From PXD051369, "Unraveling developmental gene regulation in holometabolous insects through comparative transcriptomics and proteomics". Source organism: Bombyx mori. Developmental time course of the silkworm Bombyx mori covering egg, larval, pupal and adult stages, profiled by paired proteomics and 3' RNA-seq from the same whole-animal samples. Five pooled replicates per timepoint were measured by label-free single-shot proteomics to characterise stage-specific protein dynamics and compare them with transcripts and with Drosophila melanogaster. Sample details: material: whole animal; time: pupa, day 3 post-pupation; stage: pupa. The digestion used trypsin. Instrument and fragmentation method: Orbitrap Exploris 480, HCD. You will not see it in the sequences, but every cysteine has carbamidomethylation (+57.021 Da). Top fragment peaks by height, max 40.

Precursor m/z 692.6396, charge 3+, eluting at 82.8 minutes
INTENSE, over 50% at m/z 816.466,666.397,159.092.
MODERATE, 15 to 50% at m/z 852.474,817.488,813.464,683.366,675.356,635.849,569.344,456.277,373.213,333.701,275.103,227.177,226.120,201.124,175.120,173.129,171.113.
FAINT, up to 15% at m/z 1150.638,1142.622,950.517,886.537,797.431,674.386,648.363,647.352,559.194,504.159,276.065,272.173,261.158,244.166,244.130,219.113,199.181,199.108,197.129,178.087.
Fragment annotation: {"175.120": "y1+ +R", "272.173": "y2+ +P", "569.344": "y5+ +PVT", "666.397": "y6+ +P", "333.701": "y6++", "852.474": "y7+ +W", "504.159": "int(PMCD)", "159.092": "immonium W"}
Candidate peptides:
1. CSAPMCDETTAWPPVTPR, 90%
PTMs: only the fixed ones; Precursor error: +2.8 ppm; Intensity explained: 39%; Cleavages seen: 5 of 17; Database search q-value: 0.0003; Taxon: Bombyx mori; Neutral mass: 2074.897 Da